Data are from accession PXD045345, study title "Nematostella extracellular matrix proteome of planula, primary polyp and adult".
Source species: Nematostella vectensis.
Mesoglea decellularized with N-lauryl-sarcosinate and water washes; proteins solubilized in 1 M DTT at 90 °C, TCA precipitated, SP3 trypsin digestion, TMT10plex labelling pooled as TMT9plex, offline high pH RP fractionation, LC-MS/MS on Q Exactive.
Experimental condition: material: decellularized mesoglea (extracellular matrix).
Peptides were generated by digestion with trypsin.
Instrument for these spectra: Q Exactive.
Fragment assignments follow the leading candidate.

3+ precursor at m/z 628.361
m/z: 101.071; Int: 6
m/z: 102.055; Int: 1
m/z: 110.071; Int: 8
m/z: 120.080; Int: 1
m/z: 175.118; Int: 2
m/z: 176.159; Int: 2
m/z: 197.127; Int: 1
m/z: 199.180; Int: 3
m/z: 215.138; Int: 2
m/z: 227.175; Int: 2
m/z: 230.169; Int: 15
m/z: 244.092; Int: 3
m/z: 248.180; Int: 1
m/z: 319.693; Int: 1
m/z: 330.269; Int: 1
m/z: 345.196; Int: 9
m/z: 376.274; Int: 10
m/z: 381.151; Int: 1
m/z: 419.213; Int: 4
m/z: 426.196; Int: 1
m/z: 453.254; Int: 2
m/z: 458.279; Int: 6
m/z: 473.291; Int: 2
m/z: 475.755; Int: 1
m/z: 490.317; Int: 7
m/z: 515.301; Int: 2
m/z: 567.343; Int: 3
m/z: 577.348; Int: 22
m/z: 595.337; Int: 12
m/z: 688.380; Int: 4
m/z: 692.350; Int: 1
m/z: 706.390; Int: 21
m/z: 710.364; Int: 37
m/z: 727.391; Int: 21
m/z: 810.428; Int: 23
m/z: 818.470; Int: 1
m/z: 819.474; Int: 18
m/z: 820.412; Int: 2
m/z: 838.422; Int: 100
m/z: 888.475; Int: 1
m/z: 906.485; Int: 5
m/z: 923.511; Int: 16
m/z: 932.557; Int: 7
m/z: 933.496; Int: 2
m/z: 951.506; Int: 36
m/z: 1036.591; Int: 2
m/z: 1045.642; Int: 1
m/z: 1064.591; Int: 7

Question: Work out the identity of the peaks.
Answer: 376.274 is y1 +K[+229.1629], 490.317 is y2 +N, 577.348 is y3 +S, 706.390 is y4 +E, 819.474 is y5 +L, 932.557 is y6 +L, 1045.642 is y7 +L, 345.196 is b1 +[+229.1629]-D, 458.279 is b2 +L, 595.337 is b3 +H, 710.364 is b4 +D, 838.422 is b5 +Q, 951.506 is b6 +L, 1064.591 is b7 +L, 473.291 is y2-17, 688.380 is y4-18, 692.350 is b4-18, 820.412 is b5-18, 933.496 is b6-18, 567.343 is a3, 810.428 is a5, 923.511 is a6, 1036.591 is a7, 199.180 is LL-28 internal, 227.175 is LL internal, 244.092 is DQ internal, 381.151 is HDQ internal, 101.071 is immonium Q, 102.055 is immonium E, 110.071 is immonium H, 230.169 is tag ion

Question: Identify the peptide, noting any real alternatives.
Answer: [+229.1629]-DLHDQLLLESNK[+229.1629] [99%]

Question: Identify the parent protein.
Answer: Uncharacterized protein (NEMVEDRAFT_v1g93924, A7RUG0), residues 292 to 303; number of other genes with the same peptide: 1.

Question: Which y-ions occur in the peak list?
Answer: y1, y2, y3, y4, y5, y6 and y7.